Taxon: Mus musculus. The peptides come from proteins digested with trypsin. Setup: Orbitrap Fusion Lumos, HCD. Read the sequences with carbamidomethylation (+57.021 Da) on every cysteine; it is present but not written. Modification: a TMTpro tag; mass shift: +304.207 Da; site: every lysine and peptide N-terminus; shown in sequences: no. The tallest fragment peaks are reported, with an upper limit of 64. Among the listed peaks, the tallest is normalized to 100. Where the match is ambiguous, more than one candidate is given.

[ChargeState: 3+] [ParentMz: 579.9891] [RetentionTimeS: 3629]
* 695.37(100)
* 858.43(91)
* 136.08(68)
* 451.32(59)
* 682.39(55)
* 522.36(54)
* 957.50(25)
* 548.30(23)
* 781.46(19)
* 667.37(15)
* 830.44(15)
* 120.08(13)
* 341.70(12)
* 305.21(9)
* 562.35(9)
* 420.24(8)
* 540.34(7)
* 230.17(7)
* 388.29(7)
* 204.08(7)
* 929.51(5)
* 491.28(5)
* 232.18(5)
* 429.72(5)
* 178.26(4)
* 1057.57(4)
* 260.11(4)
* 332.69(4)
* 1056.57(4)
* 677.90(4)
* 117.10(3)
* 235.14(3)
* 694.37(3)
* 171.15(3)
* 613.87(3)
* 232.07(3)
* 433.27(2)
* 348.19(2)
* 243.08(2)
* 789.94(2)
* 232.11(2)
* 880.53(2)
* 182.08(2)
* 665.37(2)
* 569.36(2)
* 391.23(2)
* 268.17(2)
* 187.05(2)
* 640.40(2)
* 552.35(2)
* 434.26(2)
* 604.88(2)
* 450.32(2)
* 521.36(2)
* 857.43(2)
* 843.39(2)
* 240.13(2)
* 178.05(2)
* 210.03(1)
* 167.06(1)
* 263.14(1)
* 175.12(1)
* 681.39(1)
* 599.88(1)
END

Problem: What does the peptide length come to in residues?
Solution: 10 residues.

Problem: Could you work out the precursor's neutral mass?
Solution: 1736.945 Da [(m/z − 1.00728) × 3].

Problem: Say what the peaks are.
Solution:
  695.37 b4
  858.43 b5
  136.08 imm(Y)
  451.32 y1
  682.39 y3
  522.36 y2
  957.50 b6
  548.30 b3
  781.46 y4
  667.37 a4
  830.44 a5
  120.08 imm(F)
  341.70 y3^2
  305.21 tag ion
  420.24 b1
  204.08 internal CA-CO
  929.51 a6
  491.28 b2
  1057.57 b7 13C
  260.11 internal VC
  1056.57 b7
  235.14 internal YV-CO
  232.07 internal CA
  232.11 internal VC-CO
  880.53 y5
  665.37 y3-NH3
  391.23 y4^2
  263.14 internal YV

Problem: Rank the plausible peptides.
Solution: DAGFYVVCAK (confidence 0.99)